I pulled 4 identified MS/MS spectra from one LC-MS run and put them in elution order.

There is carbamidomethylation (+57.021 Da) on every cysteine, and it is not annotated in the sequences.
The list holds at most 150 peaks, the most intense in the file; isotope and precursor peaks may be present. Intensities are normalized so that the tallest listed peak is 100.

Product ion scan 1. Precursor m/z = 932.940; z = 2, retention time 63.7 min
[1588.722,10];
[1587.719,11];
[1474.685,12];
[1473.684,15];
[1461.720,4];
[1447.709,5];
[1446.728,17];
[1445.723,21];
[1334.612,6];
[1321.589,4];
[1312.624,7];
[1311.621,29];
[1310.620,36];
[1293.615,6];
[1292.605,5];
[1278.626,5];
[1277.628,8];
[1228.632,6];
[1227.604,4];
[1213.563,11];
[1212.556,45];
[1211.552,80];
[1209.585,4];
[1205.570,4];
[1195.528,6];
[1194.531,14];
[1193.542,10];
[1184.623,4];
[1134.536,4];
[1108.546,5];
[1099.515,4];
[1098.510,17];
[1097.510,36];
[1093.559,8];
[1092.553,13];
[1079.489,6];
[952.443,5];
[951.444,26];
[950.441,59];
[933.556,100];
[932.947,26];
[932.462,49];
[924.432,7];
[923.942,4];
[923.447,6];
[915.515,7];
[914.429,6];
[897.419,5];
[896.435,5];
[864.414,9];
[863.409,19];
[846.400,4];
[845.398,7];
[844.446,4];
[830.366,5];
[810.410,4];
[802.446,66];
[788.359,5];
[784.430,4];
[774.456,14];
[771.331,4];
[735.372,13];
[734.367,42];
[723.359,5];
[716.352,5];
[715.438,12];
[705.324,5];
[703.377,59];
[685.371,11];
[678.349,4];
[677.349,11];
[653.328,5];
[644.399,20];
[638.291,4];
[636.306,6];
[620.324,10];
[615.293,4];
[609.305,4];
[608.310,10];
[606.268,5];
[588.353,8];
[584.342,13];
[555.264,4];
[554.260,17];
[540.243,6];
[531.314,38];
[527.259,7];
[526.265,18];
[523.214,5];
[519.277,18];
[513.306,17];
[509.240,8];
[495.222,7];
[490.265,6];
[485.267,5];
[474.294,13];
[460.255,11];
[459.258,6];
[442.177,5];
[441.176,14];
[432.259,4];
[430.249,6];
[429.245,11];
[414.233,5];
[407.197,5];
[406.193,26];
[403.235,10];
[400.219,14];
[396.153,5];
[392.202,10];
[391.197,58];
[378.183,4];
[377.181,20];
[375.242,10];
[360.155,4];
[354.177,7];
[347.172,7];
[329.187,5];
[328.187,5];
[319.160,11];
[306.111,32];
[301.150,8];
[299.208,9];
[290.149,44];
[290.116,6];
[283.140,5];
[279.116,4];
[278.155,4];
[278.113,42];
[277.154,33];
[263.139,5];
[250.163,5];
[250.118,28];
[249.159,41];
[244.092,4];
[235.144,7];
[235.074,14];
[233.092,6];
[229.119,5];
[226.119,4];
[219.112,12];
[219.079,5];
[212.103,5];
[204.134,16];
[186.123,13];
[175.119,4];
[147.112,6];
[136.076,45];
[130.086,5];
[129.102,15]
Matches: {"LYNYVNFSEGGTLSDGK isolated at M+1": 0.99}
Theoretical neutral mass: 1862.8687 Da | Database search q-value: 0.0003 | Protein: Organic solvent tolerance-like N-terminal domain-containing protein (PBR_2814, D8DZV3)
Peaks accounted for: 147.112 [y1]; 204.134 [y2]; 319.160 [y3]; 406.193 [y4]; 519.277 [y5]; 620.324 [y6]; 677.349 [y7]; 734.367 [y8]; 863.409 [y9]; 950.441 [y10]; 1097.510 [y11]; 1211.552 [y12]; 1310.620 [y13]; 1473.684 [y14]; 1587.719 [y15]; 277.154 [b2]; 391.197 [b3]; 554.260 [b4]; 653.328 [b5]; 129.102 [y1-H2O]; 130.086 [y1-NH3]; 186.123 [y2-H2O]; 301.150 [y3-H2O]; 716.352 [y8-H2O]; 845.398 [y9-H2O]; 1079.489 [y11-H2O]; 1193.542 [y12-H2O]; 1194.531 [y12-NH3]; 1292.605 [y13-H2O]; 636.306 [b5-NH3]; 896.435 [b7-H2O]; 897.419 [b7-NH3]; 249.159 [a2]; 526.265 [a4]; 235.144 [internal YV-CO]; 244.092 [internal EGG]; 250.118 [internal YN-CO]; 263.139 [internal YV]; 278.113 [internal YN]; 377.181 [internal NYV]; 441.176 [internal YNY]; 540.243 [internal YNYV]; 136.076 [imm. Y]; 250.163 [a2 M+1]; 278.155 [b2 M+1]; 279.116 [internal YN M+1]; 378.183 [internal NYV M+1]; 392.202 [b3 M+1]; 407.197 [y4 M+1]; 442.177 [internal YNY M+1]; 555.264 [b4 M+1]; 678.349 [y7 M+1]; 735.372 [y8 M+1]; 846.400 [y9-H2O M+1]; 864.414 [y9 M+1]; 951.444 [y10 M+1]; 952.443 [y10 M+2]; 1098.510 [y11 M+1]; 1099.515 [y11 M+2]; 1195.528 [y12-NH3 M+1]; 1212.556 [y12 M+1]; 1213.563 [y12 M+2]; 1293.615 [y13-H2O M+1]; 1311.621 [y13 M+1]; 1312.624 [y13 M+2]; 1474.685 [y14 M+1]; 1588.722 [y15 M+1]

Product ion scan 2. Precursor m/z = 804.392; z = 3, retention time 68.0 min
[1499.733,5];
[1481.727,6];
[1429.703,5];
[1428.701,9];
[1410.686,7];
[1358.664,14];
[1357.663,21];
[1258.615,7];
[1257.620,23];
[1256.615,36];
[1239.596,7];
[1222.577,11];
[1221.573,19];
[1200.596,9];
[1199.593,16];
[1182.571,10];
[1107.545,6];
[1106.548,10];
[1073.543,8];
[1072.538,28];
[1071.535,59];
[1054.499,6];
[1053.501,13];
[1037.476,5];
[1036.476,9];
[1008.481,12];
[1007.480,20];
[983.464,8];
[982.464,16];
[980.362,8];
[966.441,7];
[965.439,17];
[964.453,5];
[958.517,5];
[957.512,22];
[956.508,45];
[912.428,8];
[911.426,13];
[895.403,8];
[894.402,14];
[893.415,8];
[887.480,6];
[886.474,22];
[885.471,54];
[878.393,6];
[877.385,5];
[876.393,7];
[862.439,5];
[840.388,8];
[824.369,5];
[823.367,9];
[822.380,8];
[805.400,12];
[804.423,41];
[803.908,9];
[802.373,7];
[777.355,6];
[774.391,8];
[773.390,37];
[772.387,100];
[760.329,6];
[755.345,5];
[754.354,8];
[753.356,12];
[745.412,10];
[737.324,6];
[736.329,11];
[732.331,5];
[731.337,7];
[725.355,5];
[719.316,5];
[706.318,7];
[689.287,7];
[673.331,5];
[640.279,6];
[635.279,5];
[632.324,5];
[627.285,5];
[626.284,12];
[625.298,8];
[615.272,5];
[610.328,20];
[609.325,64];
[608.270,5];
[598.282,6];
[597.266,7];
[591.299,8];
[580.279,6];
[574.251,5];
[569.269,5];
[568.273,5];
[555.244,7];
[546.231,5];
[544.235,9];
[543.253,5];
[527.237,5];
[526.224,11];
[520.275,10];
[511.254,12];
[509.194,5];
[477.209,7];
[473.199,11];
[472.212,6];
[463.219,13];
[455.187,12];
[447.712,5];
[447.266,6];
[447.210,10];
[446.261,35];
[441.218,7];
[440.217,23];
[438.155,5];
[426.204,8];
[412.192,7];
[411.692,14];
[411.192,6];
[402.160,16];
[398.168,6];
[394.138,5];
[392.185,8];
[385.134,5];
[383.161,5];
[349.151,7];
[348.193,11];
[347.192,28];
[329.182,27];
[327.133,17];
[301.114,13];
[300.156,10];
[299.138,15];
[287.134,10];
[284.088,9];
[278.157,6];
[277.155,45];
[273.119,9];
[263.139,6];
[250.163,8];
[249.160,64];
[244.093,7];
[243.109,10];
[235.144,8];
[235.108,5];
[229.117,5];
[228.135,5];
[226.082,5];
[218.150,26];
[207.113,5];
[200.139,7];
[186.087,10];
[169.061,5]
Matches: {"LYYANQSAAATGQDALYYVEAK isolated at M+1": 0.99}
Theoretical neutral mass: 2409.1489 Da | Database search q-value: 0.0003 | Protein: Uncharacterized protein (PBR_1849, D8DUU6)
Peaks accounted for: 218.150 [y2]; 347.192 [y3]; 446.261 [y4]; 609.325 [y5]; 772.387 [y6]; 885.471 [y7]; 956.508 [y8]; 1071.535 [y9]; 1199.593 [y10]; 1256.615 [y11]; 1357.663 [y12]; 1428.701 [y13]; 1499.733 [y14]; 277.155 [b2]; 440.217 [b3]; 511.254 [b4]; 625.298 [b5]; 753.356 [b6]; 840.388 [b7]; 911.426 [b8]; 982.464 [b9]; 1053.501 [b10]; 200.139 [y2-H2O]; 329.182 [y3-H2O]; 1182.571 [y10-NH3]; 591.299 [y10-H2O++]; 1239.596 [y11-NH3]; 1410.686 [y13-H2O]; 1481.727 [y14-H2O]; 608.270 [b5-NH3]; 736.329 [b6-NH3]; 822.380 [b7-H2O]; 823.367 [b7-NH3]; 893.415 [b8-H2O]; 894.402 [b8-NH3]; 964.453 [b9-H2O]; 965.439 [b9-NH3]; 1036.476 [b10-NH3]; 249.160 [a2]; 186.087 [internal AN]; 207.113 [internal YA-CO]; 229.117 [internal VE]; 235.108 [internal YA]; 235.144 [internal YV-CO]; 243.109 [internal NQ]; 244.093 [internal QD]; 263.139 [internal YV]; 287.134 [internal QSA]; 299.138 [internal YY-CO]; 300.156 [internal DAL]; 301.114 [internal GQD]; 327.133 [internal YY]; 348.193 [internal ALY]; 349.151 [internal YAN]; 398.168 [internal YYA]; 402.160 [internal TGQD]; 426.204 [internal YYV]; 463.219 [internal DALY]; 477.209 [internal YANQ]; 555.244 [internal YYVE]; 250.163 [a2 M+1]; 278.157 [b2 M+1]; 441.218 [b3 M+1]; 447.266 [y4 M+1]; 610.328 [y5 M+1]; 754.354 [b6 M+1]; 773.390 [y6 M+1]; 774.391 [y6 M+2]; 824.369 [b7-NH3 M+1]; 886.474 [y7 M+1]; 887.480 [y7 M+2]; 895.403 [b8-NH3 M+1]; 912.428 [b8 M+1]; 957.512 [y8 M+1]; 958.517 [y8 M+2]; 966.441 [b9-NH3 M+1]; 983.464 [b9 M+1]; 1037.476 [b10-NH3 M+1]; 1054.499 [b10 M+1]; 1072.538 [y9 M+1]; 1073.543 [y9 M+2]; 1200.596 [y10 M+1]; 1257.620 [y11 M+1]; 1258.615 [y11 M+2]; 1358.664 [y12 M+1]; 1429.703 [y13 M+1]

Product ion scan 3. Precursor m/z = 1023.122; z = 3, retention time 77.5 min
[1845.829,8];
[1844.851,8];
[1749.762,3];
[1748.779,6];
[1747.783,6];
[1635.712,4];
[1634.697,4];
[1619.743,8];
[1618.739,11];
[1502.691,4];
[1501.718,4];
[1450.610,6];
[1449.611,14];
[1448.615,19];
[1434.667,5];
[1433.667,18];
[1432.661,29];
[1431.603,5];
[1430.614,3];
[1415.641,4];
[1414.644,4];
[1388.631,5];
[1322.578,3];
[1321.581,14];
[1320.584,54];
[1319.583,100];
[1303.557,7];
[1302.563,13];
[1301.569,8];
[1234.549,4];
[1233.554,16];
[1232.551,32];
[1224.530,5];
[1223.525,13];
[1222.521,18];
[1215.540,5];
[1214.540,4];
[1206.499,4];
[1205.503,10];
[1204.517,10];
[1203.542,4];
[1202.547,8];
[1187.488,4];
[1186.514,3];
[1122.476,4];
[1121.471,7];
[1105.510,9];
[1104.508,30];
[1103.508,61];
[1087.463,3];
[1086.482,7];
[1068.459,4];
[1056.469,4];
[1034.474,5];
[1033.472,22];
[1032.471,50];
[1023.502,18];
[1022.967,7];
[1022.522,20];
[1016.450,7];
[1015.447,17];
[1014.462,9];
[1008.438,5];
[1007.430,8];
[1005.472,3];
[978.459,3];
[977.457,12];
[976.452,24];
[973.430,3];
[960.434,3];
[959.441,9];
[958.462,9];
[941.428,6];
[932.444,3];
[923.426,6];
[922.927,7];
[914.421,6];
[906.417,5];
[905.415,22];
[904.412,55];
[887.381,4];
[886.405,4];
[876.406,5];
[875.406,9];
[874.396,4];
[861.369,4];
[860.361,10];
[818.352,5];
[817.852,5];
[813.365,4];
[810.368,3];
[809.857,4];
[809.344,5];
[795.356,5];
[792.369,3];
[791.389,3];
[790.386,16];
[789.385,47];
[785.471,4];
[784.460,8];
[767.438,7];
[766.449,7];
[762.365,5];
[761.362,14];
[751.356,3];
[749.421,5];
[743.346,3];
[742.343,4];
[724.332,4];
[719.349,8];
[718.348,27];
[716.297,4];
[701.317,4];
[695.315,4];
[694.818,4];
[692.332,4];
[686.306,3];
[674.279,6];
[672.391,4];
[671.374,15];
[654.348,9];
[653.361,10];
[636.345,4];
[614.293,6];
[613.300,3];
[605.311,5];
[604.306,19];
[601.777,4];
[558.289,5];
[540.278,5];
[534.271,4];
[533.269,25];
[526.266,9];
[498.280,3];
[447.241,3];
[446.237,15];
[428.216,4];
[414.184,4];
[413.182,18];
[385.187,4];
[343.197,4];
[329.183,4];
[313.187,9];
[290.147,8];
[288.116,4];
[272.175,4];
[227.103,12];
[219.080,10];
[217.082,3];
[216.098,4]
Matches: {"DMPSKDWFNTPEWLSEAQDANASGVDR isolated at M+1": 0.99}
Theoretical neutral mass: 3065.3461 Da | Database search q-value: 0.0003 | Protein: Putative glycosyl hydrolase, family 13 (PBR_0338, D8DXY9)
Peaks accounted for: 290.147 [y2]; 446.237 [y4]; 533.269 [y5]; 604.306 [y6]; 718.348 [y7]; 789.385 [y8]; 904.412 [y9]; 1032.471 [y10]; 1103.508 [y11]; 1232.551 [y12]; 1432.661 [y14]; 1618.739 [y15]; 1844.851 [y17]; 922.927 [y17++]; 674.279 [b6]; 860.361 [b7]; 1007.430 [b8]; 1121.471 [b9]; 1222.521 [b10]; 1319.583 [b11]; 1448.615 [b12]; 1634.697 [b13]; 817.852 [b13++]; 1747.783 [b14]; 874.396 [b14++]; 701.317 [y7-NH3]; 886.405 [y9-H2O]; 887.381 [y9-NH3]; 1014.462 [y10-H2O]; 1015.447 [y10-NH3]; 1086.482 [y11-NH3]; 1214.540 [y12-H2O]; 1414.644 [y14-H2O]; 1415.641 [y14-NH3]; 1204.517 [b10-H2O]; 1205.503 [b10-NH3]; 1301.569 [b11-H2O]; 1430.614 [b12-H2O]; 1431.603 [b12-NH3]; 716.297 [b12-NH3++]; 809.344 [b13-NH3++]; 219.080 [a2]; 216.098 [internal NT]; 217.082 [internal SE]; 227.103 [internal PE]; 313.187 [internal PSK]; 413.182 [internal PEW]; 428.216 [internal PSKD]; 526.266 [internal PEWL]; 613.300 [internal PEWLS]; 614.293 [internal PSKDW]; 742.343 [internal PEWLSE]; 761.362 [internal PSKDWF]; 414.184 [internal PEW M+1]; 447.241 [y4 M+1]; 534.271 [y5 M+1]; 605.311 [y6 M+1]; 719.349 [y7 M+1]; 743.346 [internal PEWLSE M+1]; 762.365 [internal PSKDWF M+1]; 790.386 [y8 M+1]; 791.389 [y8 M+2]; 818.352 [b13++ M+1]; 861.369 [b7 M+1]; 905.415 [y9 M+1]; 906.417 [y9 M+2]; 923.426 [y17++ M+1]; 1008.438 [b8 M+1]; 1016.450 [y10-NH3 M+1]; 1033.472 [y10 M+1]; 1034.474 [y10 M+2]; 1104.508 [y11 M+1]; 1105.510 [y11 M+2]; 1122.476 [b9 M+1]; 1206.499 [b10-NH3 M+1]; 1215.540 [y12-H2O M+1]; 1223.525 [b10 M+1]; 1224.530 [b10 M+2]; 1233.554 [y12 M+1]; 1234.549 [y12 M+2]; 1302.563 [b11-H2O M+1]; 1303.557 [b11-H2O M+2]; 1320.584 [b11 M+1]; 1321.581 [b11 M+2]; 1322.578 [b11 M+3]; 1433.667 [y14 M+1]; 1434.667 [y14 M+2]; 1449.611 [b12 M+1]; 1450.610 [b12 M+2]; 1619.743 [y15 M+1]; 1635.712 [b13 M+1]; 1748.779 [b14 M+1]

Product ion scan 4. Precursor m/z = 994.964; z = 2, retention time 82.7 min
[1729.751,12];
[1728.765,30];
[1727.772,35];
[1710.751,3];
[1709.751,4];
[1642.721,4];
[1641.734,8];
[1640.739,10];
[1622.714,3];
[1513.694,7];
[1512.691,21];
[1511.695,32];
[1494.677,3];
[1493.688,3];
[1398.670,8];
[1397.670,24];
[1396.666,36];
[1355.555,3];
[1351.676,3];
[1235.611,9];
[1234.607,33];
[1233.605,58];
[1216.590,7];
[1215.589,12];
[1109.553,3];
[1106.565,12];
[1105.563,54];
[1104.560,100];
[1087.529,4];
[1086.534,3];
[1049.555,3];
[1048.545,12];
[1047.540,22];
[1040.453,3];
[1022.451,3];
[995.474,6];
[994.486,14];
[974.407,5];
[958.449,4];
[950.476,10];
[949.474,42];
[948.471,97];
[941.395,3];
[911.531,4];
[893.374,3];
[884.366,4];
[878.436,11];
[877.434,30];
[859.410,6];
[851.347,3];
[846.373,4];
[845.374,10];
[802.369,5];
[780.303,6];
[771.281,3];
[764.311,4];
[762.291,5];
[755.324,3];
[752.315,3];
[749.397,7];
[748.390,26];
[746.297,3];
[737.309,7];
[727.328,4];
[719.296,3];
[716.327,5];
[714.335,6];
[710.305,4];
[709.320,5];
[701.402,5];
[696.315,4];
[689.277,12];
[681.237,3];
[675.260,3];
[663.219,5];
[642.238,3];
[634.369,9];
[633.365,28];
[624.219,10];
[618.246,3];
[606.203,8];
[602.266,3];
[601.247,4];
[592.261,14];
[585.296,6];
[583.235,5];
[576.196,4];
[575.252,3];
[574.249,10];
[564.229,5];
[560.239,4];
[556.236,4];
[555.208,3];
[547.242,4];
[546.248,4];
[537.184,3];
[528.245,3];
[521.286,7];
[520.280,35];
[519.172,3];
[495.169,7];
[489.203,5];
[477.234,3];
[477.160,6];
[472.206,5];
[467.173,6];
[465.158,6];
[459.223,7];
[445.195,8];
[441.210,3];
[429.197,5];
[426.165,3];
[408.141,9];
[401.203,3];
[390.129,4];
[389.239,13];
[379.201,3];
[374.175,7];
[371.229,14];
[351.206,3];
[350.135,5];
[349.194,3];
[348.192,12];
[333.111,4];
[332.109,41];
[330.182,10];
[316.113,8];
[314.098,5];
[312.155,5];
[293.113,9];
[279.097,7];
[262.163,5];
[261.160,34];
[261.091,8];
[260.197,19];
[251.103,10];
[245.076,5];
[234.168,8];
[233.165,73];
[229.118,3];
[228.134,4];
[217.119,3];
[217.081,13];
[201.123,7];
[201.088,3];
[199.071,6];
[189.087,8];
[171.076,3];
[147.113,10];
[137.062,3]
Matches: {"FLSEDYEGVAEDIMELK isolated at M+1": 0.99}
Theoretical neutral mass: 1986.9132 Da | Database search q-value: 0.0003 | Protein: Deoxyribose-phosphate aldolase (deoC, D8DXN3)
Peaks accounted for: 147.113 [y1]; 260.197 [y2]; 389.239 [y3]; 520.280 [y4]; 633.365 [y5]; 748.390 [y6]; 877.434 [y7]; 948.471 [y8]; 1047.540 [y9]; 1104.560 [y10]; 1233.605 [y11]; 1396.666 [y12]; 1511.695 [y13]; 1640.739 [y14]; 1727.772 [y15]; 261.160 [b2]; 348.192 [b3]; 477.234 [b4]; 592.261 [b5]; 755.324 [b6]; 884.366 [b7]; 941.395 [b8]; 1040.453 [b9]; 1355.555 [b12]; 371.229 [y3-H2O]; 1087.529 [y10-NH3]; 1215.589 [y11-H2O]; 1493.688 [y13-H2O]; 1622.714 [y14-H2O]; 1709.751 [y15-H2O]; 330.182 [b3-H2O]; 459.223 [b4-H2O]; 574.249 [b5-H2O]; 737.309 [b6-H2O]; 1022.451 [b9-H2O]; 233.165 [a2]; 727.328 [a6]; 189.087 [internal SE-CO]; 199.071 [internal SE-H2O]; 201.088 [internal AE]; 201.123 [internal LS]; 217.081 [internal SE]; 228.134 [internal GVA]; 229.118 [internal DI]; 245.076 [internal ED]; 251.103 [internal DY-CO]; 261.091 [internal ME]; 279.097 [internal DY]; 293.113 [internal YE]; 314.098 [internal SED-H2O]; 316.113 [internal AED]; 332.109 [internal SED]; 350.135 [internal YEG]; 374.175 [internal IME]; 390.129 [internal EDY-H2O]; 408.141 [internal EDY]; 429.197 [internal AEDI]; 445.195 [internal LSED]; 489.203 [internal EDIM]; 495.169 [internal SEDY]; 537.184 [internal EDYE]; 234.168 [a2 M+1]; 262.163 [b2 M+1]; 333.111 [internal SED M+1]; 349.194 [b3 M+1]; 521.286 [y4 M+1]; 575.252 [b5-H2O M+1]; 634.369 [y5 M+1]; 749.397 [y6 M+1]; 878.436 [y7 M+1]; 949.474 [y8 M+1]; 950.476 [y8 M+2]; 1048.545 [y9 M+1]; 1049.555 [y9 M+2]; 1105.563 [y10 M+1]; 1106.565 [y10 M+2]; 1216.590 [y11-H2O M+1]; 1234.607 [y11 M+1]; 1235.611 [y11 M+2]; 1397.670 [y12 M+1]; 1398.670 [y12 M+2]; 1512.691 [y13 M+1]; 1513.694 [y13 M+2]; 1641.734 [y14 M+1]; 1710.751 [y15-H2O M+1]; 1728.765 [y15 M+1]

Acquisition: Species: Segatella baroniae B14. Protein extraction, SDS-PAGE, in-gel tryptic digest, STAGE tips; nano-LC (C18, 110 min gradient) on Q Exactive HF-X, label-free quantification with MaxQuant. The protein sample was treated with trypsin for digestion. The fragments were produced by HCD.